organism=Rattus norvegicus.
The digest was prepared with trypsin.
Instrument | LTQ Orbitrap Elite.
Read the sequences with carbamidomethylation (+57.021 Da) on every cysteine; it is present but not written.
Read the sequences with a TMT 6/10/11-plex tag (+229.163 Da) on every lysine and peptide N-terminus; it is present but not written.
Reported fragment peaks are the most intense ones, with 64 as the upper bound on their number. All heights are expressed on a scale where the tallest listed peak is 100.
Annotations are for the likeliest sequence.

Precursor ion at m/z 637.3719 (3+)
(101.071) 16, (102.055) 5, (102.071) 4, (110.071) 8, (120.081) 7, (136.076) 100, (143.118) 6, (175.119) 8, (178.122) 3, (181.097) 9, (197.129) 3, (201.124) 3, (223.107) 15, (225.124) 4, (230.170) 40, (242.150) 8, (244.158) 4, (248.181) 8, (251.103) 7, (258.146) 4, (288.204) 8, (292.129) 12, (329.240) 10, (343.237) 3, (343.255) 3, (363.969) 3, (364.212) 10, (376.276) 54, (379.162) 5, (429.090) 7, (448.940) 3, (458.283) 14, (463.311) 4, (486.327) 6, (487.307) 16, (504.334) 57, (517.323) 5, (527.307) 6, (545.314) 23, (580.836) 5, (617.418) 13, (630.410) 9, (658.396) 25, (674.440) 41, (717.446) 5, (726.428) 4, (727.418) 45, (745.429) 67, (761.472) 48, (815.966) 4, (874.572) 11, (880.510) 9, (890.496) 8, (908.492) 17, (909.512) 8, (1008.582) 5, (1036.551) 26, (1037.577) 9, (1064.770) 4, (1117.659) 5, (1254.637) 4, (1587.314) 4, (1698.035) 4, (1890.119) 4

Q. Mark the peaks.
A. 376.276 [y1 +K] | 504.334 [y2 +Q] | 617.418 [y3 +L] | 674.440 [y4 +G] | 761.472 [y5 +S] | 329.240 [b1 +V] | 458.283 [b2 +E] | 545.314 [b3 +S] | 658.396 [b4 +L] | 745.429 [b5 +S] | 908.492 [b6 +Y] | 1036.551 [b7 +Q] | 486.327 [y2-H2O] | 487.307 [y2-NH3] | 244.158 [y2-NH3++] | 527.307 [b3-H2O] | 727.418 [b5-H2O] | 517.323 [a3] | 201.124 [internal SL] | 223.107 [internal SY-CO] | 242.150 [internal QL] | 251.103 [internal SY] | 258.146 [internal LSG] | 292.129 [internal YQ] | 379.162 [internal SYQ] | 101.071 [imm Q] | 102.055 [imm E] | 136.076 [imm Y] | 230.170 [whole tag]

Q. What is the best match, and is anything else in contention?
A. VESLSYQLSGLQK, 99%

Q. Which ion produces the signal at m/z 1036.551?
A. The identity of the m/z 1036.551 peak is b7: the first 7 residues (VESLSYQ), charge 1+.